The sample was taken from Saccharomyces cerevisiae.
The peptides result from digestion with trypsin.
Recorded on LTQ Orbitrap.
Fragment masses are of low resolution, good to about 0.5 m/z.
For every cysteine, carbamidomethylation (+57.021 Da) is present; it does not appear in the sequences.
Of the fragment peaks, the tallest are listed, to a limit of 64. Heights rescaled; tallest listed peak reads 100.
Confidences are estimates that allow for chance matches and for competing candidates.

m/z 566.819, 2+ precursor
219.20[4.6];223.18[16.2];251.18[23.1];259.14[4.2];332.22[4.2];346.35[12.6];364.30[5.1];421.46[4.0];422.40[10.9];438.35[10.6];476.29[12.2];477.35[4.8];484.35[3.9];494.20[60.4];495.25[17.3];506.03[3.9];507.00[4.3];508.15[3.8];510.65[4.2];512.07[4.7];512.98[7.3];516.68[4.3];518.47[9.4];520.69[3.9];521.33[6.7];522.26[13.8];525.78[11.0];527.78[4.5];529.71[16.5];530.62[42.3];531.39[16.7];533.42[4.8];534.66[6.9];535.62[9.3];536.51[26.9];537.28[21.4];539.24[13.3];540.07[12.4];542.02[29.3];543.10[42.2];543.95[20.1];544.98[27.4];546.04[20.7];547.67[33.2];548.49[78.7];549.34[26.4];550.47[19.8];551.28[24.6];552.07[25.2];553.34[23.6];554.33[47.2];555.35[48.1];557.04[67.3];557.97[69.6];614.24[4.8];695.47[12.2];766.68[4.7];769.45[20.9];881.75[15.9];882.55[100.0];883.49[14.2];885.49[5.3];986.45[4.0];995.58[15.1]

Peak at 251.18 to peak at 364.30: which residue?
Gap 113.12: leucine or isoleucine (L/I), residue mass 113.08.

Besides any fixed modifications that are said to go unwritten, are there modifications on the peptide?
Yes. What should be reported: a heavy SILAC label on K10.

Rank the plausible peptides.
- HIISEDALTK[Label:13C(6)], 99%

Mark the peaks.
y8 = 882.55, parent-18^2 = 557.97, y5 = 553.34, b2 = 251.18, y7 = 769.45, a2 = 223.18, y9 = 995.58, y8+i = 883.49, b3-18 = 346.35, b6 = 695.47, y4 = 438.35, b3 = 364.30

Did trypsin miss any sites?
There are none.

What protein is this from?
Mitochondrial import inner membrane translocase subunit TIM54 (TIM54, P47045), residues 223 to 232.

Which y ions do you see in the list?
y4, y5, y7, y8 and y9.

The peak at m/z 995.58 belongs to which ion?
The ion y9 gives the peak at m/z 995.58; it corresponds to the last 9 residues (IISEDALTK), charge 1+.